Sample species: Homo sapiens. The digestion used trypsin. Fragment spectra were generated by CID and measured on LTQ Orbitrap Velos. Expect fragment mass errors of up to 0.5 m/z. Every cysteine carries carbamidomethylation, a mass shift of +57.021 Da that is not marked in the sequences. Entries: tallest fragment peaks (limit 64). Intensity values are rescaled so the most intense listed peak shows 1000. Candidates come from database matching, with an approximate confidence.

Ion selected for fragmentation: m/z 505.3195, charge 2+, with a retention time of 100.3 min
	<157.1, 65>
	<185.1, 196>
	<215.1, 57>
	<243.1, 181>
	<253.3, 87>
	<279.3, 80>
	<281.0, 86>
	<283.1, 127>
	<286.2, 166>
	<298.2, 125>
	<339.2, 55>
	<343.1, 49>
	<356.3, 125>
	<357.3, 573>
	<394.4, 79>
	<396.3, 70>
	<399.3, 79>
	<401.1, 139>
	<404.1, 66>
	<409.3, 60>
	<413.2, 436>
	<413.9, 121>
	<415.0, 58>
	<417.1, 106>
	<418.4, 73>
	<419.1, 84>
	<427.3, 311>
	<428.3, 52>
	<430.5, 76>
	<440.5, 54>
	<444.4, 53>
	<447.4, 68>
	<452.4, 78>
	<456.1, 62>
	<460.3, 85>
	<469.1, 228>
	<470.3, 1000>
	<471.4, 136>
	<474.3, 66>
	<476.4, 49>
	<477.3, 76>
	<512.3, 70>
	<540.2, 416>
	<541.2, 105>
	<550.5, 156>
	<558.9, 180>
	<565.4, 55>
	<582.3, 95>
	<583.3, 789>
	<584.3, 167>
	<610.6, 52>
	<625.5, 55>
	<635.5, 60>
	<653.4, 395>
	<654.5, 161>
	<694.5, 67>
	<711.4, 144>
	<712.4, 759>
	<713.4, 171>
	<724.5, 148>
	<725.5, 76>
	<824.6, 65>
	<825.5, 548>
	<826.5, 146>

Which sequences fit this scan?
ALIEILATR[Label:13C(6)15N(4)]
Estimated confidence: 0.99

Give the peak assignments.
470.3: y4; 583.3: y5; 712.4: y6; 357.3: y3; 825.5: y7; 413.2: y7^2; 540.2: b5; 653.4: b6; 427.3: b4; 185.1: y1 or b2; 713.4: y6 M+1; 584.3: y5 M+1; 286.2: y2; 654.5: b6 M+1; 724.5: b7; 826.5: y7 M+1; 471.4: y4 M+1; 298.2: b3; 541.2: b5 M+1; 725.5: b7 M+1; 512.3: a5; 694.5: y6-H2O; 157.1: a2; 409.3: b4-H2O; 635.5: b6-H2O; 565.4: y5-H2O; 339.2: y3-H2O; 428.3: b4 M+1

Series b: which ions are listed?
b3, b4, b5, b6 and b7.